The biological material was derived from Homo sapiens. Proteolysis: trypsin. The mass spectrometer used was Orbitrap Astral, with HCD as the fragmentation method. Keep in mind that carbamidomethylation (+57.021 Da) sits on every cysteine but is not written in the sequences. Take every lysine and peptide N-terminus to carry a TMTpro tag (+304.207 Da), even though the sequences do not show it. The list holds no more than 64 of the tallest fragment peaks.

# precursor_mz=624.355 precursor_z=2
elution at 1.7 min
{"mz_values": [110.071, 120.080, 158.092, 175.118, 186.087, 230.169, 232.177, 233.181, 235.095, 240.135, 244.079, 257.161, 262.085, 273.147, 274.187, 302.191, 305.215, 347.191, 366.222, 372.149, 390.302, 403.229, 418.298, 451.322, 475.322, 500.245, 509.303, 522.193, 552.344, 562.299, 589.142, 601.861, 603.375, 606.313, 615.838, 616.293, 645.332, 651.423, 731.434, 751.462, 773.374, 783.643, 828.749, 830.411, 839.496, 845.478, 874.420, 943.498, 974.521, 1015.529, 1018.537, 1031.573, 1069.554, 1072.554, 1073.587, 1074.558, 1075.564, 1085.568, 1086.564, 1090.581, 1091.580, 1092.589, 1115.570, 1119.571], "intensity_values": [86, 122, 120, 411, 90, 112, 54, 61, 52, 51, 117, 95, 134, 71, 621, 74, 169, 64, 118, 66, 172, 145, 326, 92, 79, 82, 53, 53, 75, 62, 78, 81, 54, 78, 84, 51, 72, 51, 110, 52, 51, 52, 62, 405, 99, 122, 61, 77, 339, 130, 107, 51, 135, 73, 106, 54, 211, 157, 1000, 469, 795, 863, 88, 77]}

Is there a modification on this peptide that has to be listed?
No, none.

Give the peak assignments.
158.092  y1-NH3
175.118  y1
257.161  y2-NH3
274.187  y2
305.215  tag ion
372.149  int. QNE
390.302  a1
403.229  y3
418.298  b1
475.322  b2
500.245  y4-NH3
603.375  b3
615.838  parent-NH3++
645.332  y5
731.434  b4
830.411  y7
845.478  b5
974.521  b6
1073.587  b7

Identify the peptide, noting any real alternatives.
IGQQNEVR 99%